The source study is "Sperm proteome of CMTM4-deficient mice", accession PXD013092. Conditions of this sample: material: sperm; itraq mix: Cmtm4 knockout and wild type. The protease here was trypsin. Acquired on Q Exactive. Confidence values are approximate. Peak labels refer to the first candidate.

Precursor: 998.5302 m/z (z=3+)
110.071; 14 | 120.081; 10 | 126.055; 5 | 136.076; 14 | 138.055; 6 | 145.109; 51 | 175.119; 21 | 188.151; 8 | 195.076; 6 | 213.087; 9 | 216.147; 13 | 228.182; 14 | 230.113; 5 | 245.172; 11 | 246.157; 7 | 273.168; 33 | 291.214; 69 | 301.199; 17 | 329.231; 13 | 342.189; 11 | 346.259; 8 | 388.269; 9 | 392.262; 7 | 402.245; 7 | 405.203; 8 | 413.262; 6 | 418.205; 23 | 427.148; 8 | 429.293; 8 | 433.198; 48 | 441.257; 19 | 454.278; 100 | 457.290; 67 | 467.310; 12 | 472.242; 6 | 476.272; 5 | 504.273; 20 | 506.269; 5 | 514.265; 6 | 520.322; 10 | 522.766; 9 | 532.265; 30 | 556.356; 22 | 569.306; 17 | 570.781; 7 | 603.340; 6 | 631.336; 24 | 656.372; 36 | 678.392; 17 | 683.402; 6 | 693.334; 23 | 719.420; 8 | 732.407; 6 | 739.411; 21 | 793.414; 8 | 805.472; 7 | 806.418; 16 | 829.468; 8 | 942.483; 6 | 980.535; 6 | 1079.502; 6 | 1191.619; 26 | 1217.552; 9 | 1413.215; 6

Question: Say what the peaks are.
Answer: 291.214 (y1), 520.322 (y3), 678.392 (y5), 793.414 (y6), 1191.619 (y10), 732.407 (y11^2+), 829.468 (y13^2+), 216.147 (b1), 329.231 (b2), 457.290 (b3), 556.356 (b4), 719.420 (b5), 402.245 (y2-NH3), 942.483 (y15-NH3^2+), 188.151 (a1), 429.293 (a3), 467.310 (int. PPK[iTRAQ4plex]), 136.076 (immonium Y), 145.109 (cleaved tag)

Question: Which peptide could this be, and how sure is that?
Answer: [iTRAQ4plex]-AIQVYYNPDQPPK[iTRAQ4plex]PGMIDSATQK[iTRAQ4plex]
Reliability: secure

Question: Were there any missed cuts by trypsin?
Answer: Zero missed sites.

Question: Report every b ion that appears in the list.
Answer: b1, b2, b3, b4 and b5.